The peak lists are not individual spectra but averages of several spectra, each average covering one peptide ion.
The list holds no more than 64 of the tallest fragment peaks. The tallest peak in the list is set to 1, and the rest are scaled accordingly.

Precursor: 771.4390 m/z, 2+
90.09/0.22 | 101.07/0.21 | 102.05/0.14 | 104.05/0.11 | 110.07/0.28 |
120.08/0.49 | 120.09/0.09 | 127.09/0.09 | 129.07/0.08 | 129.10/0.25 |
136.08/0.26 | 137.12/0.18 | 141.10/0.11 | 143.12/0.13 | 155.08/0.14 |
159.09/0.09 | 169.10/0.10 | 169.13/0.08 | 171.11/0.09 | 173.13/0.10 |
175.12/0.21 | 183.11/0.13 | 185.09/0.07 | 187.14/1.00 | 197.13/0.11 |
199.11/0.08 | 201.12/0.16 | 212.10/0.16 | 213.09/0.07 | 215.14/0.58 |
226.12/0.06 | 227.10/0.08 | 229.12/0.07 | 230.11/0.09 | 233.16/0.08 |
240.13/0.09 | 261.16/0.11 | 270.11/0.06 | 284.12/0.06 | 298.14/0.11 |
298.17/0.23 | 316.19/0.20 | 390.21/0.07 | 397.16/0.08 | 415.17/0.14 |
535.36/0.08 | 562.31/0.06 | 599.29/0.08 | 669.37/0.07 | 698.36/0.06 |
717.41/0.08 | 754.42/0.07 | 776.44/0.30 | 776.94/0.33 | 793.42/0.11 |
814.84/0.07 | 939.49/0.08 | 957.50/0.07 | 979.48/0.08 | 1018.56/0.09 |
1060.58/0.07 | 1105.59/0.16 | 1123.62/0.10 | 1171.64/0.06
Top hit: TLTLSGMLAEAIR[Label:13C(6)15N(4)]R 60%
Explained peaks: 102.05 -> imm(E), 104.05 -> imm(M), 175.12 -> y1, 187.14 -> a2, 197.13 -> b2-H2O, 215.14 -> b2, 298.17 -> b3-H2O, 316.19 -> b3

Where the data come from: The sample was prepared from Escherichia coli. Method used for fragmentation: HCD.